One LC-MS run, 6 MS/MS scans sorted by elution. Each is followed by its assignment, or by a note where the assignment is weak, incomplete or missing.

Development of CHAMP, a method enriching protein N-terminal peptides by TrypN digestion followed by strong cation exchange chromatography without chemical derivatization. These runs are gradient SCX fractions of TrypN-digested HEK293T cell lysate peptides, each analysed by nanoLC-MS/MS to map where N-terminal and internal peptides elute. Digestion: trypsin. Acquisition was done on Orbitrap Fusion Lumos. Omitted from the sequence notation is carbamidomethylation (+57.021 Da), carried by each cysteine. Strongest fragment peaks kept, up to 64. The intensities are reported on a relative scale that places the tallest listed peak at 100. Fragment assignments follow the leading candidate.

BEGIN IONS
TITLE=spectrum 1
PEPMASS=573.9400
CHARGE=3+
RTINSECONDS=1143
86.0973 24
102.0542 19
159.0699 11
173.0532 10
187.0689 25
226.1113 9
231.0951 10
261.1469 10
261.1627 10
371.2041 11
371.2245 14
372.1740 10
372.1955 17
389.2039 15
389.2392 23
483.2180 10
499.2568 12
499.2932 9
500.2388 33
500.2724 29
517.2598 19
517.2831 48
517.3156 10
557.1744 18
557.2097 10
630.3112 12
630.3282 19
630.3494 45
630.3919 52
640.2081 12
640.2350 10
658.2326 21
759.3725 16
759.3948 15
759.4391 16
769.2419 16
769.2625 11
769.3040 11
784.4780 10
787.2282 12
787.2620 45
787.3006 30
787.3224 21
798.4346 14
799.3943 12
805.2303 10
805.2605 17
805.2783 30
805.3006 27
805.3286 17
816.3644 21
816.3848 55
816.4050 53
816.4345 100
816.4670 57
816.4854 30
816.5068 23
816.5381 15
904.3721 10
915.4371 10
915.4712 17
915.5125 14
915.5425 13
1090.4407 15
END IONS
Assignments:
L/I immonium 86.0973
E immonium 102.0542
b2 173.0532
y2 261.1627
y6-18^2 371.2041
y3-17 372.1955
y3 389.2039
y4-18 499.2568
y4-17 500.2388
y4 517.2831
b6-18 557.1744
y5 630.3494
b7-18 658.2326
y6 759.3948
b8-18 787.2620
y7-18 798.4346
y7-17 799.3943
b8 805.2783
y7 816.4345
b9 904.3721
y8 915.4712
b11 1090.4407
Suggested sequence: DGTDGETEVGEIQQNK, near certain, 99%
Monoisotopic mass: 1718.7595 Da | Share of listed intensity explained: 40%

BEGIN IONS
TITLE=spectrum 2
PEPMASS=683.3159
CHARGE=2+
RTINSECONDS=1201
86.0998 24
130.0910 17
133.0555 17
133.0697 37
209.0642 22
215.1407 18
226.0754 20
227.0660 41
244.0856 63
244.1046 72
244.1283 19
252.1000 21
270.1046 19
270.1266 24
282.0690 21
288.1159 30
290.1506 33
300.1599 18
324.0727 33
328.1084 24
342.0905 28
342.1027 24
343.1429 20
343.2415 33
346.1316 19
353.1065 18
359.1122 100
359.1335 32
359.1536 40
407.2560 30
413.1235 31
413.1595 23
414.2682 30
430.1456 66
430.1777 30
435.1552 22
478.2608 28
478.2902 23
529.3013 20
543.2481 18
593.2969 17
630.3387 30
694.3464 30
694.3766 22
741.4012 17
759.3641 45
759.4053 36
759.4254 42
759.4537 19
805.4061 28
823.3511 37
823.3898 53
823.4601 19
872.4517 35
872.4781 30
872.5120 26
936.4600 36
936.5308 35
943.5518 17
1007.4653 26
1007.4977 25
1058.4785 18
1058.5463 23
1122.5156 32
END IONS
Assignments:
y1-17 130.0910
b2-18 226.0754
b2-17 227.0660
b2 244.0856
internal TDA-18 270.1046
internal TDA 288.1159
b3-17 342.0905
b3 359.1122
b4-17 413.1235
y4-64 414.2682
b4 430.1456
internal TDAM[Oxidation] 435.1552
y4 478.2608
b5 543.2481
y5 593.2969
y6-64 630.3387
y6 694.3464
y7-18 805.4061
y7 823.3898
y8-64 872.4517
y8 936.4600
y9 1007.4977
y10 1122.5156
Suggested sequence: DQDAIETDAM[Oxidation]IK, very likely, 90%
Monoisotopic mass: 1364.6130 Da | Share of listed intensity explained: 42%

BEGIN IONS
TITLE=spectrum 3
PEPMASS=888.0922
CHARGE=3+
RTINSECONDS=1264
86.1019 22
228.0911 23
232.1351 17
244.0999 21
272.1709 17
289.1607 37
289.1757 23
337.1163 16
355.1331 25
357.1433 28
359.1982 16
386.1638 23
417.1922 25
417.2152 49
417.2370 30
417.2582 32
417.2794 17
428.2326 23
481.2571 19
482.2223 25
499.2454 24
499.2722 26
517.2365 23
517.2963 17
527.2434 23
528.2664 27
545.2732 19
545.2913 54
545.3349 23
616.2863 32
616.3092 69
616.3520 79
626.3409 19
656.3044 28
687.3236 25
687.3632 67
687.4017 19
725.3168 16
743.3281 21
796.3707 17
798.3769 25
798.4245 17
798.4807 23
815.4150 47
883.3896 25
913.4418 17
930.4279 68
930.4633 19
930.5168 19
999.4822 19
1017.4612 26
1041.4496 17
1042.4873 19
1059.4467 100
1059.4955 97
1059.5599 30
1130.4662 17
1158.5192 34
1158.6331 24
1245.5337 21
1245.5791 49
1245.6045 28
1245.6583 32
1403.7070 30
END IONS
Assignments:
y2 232.1351
b3 272.1709
y3 289.1607
internal SGPD 357.1433
b4 359.1982
internal DQAA 386.1638
y5 417.2152
b6-18 499.2454
y6-17 528.2664
y6 545.2732
y7 616.3092
y8 687.3632
y9-17 798.3769
y9 815.4150
y10-17 913.4418
y10 930.4279
b12 1017.4612
y11-18 1041.4496
y11-17 1042.4873
y11 1059.4955
y12 1158.5192
y13 1245.5791
y15 1403.7070
Suggested sequence: SALSSASGPDSGIESASVEDQAAQGAGGR, near certain, 99%
Monoisotopic mass: 2661.2114 Da | Share of listed intensity explained: 43%

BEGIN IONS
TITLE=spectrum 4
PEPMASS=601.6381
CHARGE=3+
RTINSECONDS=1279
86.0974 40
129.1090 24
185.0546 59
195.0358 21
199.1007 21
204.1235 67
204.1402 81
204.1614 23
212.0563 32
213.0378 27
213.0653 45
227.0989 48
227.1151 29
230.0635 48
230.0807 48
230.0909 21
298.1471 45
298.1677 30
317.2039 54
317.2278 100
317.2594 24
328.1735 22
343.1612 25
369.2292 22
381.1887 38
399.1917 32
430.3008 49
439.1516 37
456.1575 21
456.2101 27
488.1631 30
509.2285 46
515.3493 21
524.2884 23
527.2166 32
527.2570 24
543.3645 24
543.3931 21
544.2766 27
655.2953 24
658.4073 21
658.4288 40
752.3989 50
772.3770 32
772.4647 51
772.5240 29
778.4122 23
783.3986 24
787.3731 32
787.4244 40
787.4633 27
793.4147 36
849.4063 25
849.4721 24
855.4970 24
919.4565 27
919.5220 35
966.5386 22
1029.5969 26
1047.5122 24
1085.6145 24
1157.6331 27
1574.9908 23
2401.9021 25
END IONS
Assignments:
L/I immonium 86.0974
y2 204.1402
b2 230.0807
internal PEA 298.1471
y3 317.2278
internal NDL 343.1612
internal PEAT 399.1917
y4 430.3008
b4-17 439.1516
b4 456.1575
y9^2 524.2884
b5 527.2166
internal PEATQ 527.2570
y5 543.3931
y6 658.4073
y7 772.4647
y14-18^2 778.4122
y14^2 787.3731
y8-64 855.4970
y8 919.5220
y9 1047.5122
y10-18 1157.6331
Suggested sequence: DNPEATQQM[Oxidation]NDLIIGK, near certain, 99%
Monoisotopic mass: 1801.8516 Da | Share of listed intensity explained: 38%

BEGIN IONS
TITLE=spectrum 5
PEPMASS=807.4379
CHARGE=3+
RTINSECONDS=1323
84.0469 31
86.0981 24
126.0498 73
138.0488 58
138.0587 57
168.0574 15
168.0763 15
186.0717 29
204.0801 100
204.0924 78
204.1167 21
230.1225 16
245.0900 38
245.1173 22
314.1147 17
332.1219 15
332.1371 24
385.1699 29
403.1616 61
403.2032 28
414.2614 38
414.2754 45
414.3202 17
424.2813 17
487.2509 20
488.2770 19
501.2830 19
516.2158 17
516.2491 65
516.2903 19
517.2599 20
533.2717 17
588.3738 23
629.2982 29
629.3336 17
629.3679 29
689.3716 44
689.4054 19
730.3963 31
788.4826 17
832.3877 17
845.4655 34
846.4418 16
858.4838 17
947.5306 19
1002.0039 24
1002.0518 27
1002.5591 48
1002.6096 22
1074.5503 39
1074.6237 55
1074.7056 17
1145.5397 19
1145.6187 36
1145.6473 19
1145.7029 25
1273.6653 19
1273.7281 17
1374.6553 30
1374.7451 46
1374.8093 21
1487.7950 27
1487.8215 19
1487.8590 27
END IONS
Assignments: no assignments
Suggested sequence: unidentified

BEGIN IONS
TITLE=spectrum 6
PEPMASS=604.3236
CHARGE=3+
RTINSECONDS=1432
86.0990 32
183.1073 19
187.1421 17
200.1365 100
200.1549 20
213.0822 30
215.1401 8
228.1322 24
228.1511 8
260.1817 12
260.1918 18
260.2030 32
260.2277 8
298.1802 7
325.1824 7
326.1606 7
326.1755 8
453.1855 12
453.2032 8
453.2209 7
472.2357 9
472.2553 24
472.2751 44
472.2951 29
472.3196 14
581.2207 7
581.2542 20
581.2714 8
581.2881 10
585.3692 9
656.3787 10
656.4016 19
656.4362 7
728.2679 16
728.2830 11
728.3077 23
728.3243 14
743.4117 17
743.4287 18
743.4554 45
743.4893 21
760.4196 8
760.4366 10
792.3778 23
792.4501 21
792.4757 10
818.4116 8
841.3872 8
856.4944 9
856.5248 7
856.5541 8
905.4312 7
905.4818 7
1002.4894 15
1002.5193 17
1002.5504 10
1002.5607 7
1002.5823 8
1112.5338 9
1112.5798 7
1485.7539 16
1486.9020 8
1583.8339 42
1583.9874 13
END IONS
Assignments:
L/I immonium 86.0990
a2 200.1365
b2 228.1322
y2 260.1918
b3 325.1824
internal LPD 326.1755
internal PPEE 453.2032
y4 472.2751
internal PPEEQ 581.2542
y5 585.3692
y6 656.4016
internal PPEEQM[Oxidation] 728.2830
y7 743.4287
y14^2 792.3778
y8 856.5248
y14 1583.8339
Suggested sequence: NLPPEEQM[Oxidation]ISALPDIK, near certain, 99%
Monoisotopic mass: 1809.9183 Da | Share of listed intensity explained: 38%